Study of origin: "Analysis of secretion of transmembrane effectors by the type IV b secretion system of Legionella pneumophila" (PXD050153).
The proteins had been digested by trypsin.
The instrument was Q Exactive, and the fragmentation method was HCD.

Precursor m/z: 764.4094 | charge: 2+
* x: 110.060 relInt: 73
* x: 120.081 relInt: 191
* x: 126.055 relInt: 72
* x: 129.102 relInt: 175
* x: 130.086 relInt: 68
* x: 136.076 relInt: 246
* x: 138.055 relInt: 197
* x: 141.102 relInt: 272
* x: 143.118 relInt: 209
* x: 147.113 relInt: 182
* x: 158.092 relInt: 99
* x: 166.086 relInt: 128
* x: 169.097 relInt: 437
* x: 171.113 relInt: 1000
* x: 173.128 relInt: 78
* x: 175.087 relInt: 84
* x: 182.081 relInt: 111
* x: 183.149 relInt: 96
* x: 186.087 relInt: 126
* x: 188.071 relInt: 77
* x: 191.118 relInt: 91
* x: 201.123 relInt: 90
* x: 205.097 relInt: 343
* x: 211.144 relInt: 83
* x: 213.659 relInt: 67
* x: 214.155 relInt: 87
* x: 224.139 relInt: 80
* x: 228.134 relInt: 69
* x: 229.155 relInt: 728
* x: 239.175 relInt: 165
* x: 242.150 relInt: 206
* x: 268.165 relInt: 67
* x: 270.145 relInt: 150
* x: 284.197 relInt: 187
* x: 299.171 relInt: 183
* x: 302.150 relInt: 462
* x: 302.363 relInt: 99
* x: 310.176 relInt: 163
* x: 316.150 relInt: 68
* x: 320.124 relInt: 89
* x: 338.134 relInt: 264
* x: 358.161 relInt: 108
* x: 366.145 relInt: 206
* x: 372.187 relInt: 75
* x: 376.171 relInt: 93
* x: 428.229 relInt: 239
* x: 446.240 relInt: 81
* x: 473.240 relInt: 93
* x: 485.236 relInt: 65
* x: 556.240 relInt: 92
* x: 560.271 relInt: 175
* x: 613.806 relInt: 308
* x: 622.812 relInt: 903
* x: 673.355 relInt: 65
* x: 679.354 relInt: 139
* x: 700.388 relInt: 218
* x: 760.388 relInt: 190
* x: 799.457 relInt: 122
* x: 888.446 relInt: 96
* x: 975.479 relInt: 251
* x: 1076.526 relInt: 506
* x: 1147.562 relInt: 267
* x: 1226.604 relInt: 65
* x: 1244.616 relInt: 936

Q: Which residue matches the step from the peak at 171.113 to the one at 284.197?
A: The step is 113.084; leucine or isoleucine (L/I) has residue mass 113.084 and matches it.

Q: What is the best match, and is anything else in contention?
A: VALPATSQSLSYYK
Probability: 0.99
Next best: -

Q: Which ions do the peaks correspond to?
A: 129.102 is y1-H2O | 130.086 is y1-NH3 | 136.076 is imm(Y) | 141.102 is PA-CO internal | 143.118 is a2 | 147.113 is y1 | 169.097 is PA internal | 171.113 is b2 | 173.128 is SL-CO internal | 183.149 is LP-CO internal | 201.123 is SL internal | 211.144 is LP internal | 270.145 is PAT internal | 284.197 is b3 | 310.176 is y2 | 473.240 is y3 | 485.236 is PATSQ internal | 560.271 is y4 | 613.806 is y11-H2O 2+ | 622.812 is y11 2+ | 673.355 is y5 | 679.354 is y12 2+ | 760.388 is y6 | 888.446 is y7 | 975.479 is y8 | 1076.526 is y9 | 1147.562 is y10 | 1226.604 is y11-H2O | 1244.616 is y11

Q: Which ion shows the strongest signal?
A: Identity of m/z 171.113: b2 - the first 2 residues (VA), charge 1+.